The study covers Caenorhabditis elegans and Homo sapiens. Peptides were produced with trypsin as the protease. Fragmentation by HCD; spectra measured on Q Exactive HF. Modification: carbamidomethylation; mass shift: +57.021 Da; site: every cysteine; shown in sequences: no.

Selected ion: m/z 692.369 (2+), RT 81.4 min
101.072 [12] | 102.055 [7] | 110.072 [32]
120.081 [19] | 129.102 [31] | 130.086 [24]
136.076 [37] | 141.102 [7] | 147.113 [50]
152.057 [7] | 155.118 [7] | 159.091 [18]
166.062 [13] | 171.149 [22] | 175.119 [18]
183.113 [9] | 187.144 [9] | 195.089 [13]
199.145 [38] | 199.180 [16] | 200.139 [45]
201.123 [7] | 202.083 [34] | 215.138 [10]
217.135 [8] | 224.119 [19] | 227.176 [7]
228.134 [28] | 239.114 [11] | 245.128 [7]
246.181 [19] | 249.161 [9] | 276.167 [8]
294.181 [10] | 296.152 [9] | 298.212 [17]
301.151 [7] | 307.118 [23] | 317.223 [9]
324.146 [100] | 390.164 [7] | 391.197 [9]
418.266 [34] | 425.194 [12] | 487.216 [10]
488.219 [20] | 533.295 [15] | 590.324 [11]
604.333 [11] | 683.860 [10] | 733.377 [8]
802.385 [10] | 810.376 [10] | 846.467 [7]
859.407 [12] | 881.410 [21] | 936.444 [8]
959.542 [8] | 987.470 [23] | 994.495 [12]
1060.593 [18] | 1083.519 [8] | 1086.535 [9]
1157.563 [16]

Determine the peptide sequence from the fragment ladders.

The 2+ precursor at m/z 692.369 corresponds to a neutral mass of 1382.723 Da.

From the C-terminus, the y series, with water plus one proton (19.018) as its origin:
y1 147.113: +128.095 = K
y2 246.181: +99.068 = V
y3 317.223: +71.042 = A
y4 418.266: +101.043 = T
y5 533.295: +115.029 = possibly D
y6 604.333: +71.038 = A
y7 733.377: +129.044 = E
y8 846.467: +113.090 = L/I
y9 959.542: +113.075 = L/I
y10 1060.593: +101.051 = T
The whole peptide (MH+) lies 323.14 above the last y ion, matching a gap (could be H + W, in either order)

b-ion ladder, read starting at the N-terminus, from a single proton (1.007):
b2 324.146: +323.139 = a gap (could be H + W, in either order)
b3 425.194: +101.048 = T

Reading, N- to C-terminus: [gap 323.139]TLLEA[gap 115.029]TAVK (unresolved stretches are given as masses). L is written for L/I.

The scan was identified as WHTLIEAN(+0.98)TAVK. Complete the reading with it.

- WH: calculated 323.138, observed 323.139
- N(+0.98): calculated 115.027, observed 115.029
Its calculated mass is 1382.719 Da, and the precursor gives 1382.723.

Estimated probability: 0.99
Ion assignments: y1 +K at 147.113 | y2 +V at 246.181 | y3 +A at 317.223 | y4 +T at 418.266 | y5 +N(+0.98) at 533.295 | y6 +A at 604.333 | y7 +E at 733.377 | y8 +I at 846.467 | y9 +L at 959.542 | y10 +T at 1060.593 | b2 +WH at 324.146 | b3 +T at 425.194 | y1-H2O at 129.102 | y1-NH3 at 130.086 | y11-H2O++ at 590.324 | a2 at 296.152 | prec-NH3++ at 683.860 | E immonium at 102.055 | H immonium at 110.072 | W immonium at 159.091